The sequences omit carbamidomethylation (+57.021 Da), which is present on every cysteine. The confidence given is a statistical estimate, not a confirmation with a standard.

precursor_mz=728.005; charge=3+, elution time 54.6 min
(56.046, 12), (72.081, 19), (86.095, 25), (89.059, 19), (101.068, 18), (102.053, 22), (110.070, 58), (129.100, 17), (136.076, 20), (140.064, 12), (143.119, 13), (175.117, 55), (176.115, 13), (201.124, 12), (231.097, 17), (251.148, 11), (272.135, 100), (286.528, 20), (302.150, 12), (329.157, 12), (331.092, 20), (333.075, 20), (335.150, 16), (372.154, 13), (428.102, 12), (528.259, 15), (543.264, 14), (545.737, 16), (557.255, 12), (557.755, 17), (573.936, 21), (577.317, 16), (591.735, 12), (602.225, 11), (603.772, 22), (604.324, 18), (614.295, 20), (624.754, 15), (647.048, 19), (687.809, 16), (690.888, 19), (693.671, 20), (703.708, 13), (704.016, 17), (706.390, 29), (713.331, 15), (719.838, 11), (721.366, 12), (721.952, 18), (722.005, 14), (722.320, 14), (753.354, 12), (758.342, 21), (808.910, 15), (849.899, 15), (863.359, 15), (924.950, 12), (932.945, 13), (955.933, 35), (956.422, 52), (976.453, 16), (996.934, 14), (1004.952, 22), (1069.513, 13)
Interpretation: RN(deam)GEQYNLHIGQCIYCR
Probability: 98%
Modifications: deamidation on N2
Molecular formula: C91H140N30O29S2
Monoisotopic mass: 2180.9844 Da
Bonds covered: 8 of 16
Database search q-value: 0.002
Protein: (4Fe-4S)-binding protein (nuoI, I3R388)
Species: Haloferax mediterranei
Observed mass: 2180.993 Da
Stretches of unproven order: R1-N2, E4-N7, G11-Y15
Fragment ions:
(56.046, 12) [unknown], (72.081, 19) [unknown], (86.095, 25) [immonium L/I], (89.059, 19) [unknown], (101.068, 18) [unknown], (102.053, 22) [unknown], (110.070, 58) [immonium H], (129.100, 17) [unknown], (136.076, 20) [immonium Y], (140.064, 12) [unknown], (143.119, 13) [unknown], (175.117, 55) [y1], (176.115, 13) [unknown], (201.124, 12) [unknown], (231.097, 17) [unknown], (251.148, 11) [LH internal], (272.135, 100) [b2], (286.528, 20) [unknown], (302.150, 12) [unknown], (329.157, 12) [b3], (331.092, 20) [unknown], (333.075, 20) [unknown], (335.150, 16) [y2], (372.154, 13) [unknown], (428.102, 12) [unknown], (528.259, 15) [YNLH internal], (543.264, 14) [unknown], (545.737, 16) [unknown], (557.255, 12) [b9^2], (557.755, 17) [unknown], (573.936, 21) [unknown], (577.317, 16) [unknown], (591.735, 12) [unknown], (602.225, 11) [unknown], (603.772, 22) [y9^2], (604.324, 18) [unknown], (614.295, 20) [unknown], (624.754, 15) [unknown], (647.048, 19) [unknown], (687.809, 16) [unknown], (690.888, 19) [unknown], (693.671, 20) [unknown], (703.708, 13) [unknown], (704.016, 17) [unknown], (706.390, 29) [unknown], (713.331, 15) [unknown], (719.838, 11) [unknown], (721.366, 12) [unknown], (721.952, 18) [unknown], (722.005, 14) [precursor-18^3], (722.320, 14) [precursor-17^3], (753.354, 12) [unknown], (758.342, 21) [unknown], (808.910, 15) [unknown], (849.899, 15) [unknown], (863.359, 15) [b7], (924.950, 12) [unknown], (932.945, 13) [unknown], (955.933, 35) [y15^2], (956.422, 52) [y7], (976.453, 16) [b8], (996.934, 14) [unknown], (1004.952, 22) [y16-17^2], (1069.513, 13) [y8]

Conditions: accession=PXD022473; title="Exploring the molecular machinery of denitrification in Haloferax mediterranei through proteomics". Organism(s): Haloferax mediterranei ATCC 33500. Membrane pellet solubilised with Triton X-100, enriched by DEAE-Sepharose then Q-Sepharose; TCA precipitation, reduction, alkylation, trypsin in-solution digestion, C18 desalting; Agilent 1290 LC with AdvanceBio peptide mapping column, 6550 QTOF, positive ESI, Auto MS/MS top 20. Sample conditions: strain: R-4 (ATCC 33500); material: membrane fraction (detergent micelles); genotype: wild type; treatment: anaerobic with 50 mM nitrate (denitrifying); time: 6 days anaerobic incubation; medium: 20% salt water with 0.5% yeast extract; extract: Triton X-100 solubilised membrane proteins; method: reversed-phase peptide LC, positive ESI QTOF, Auto MS/MS. Cleaved with trypsin. Acquired with CID fragmentation.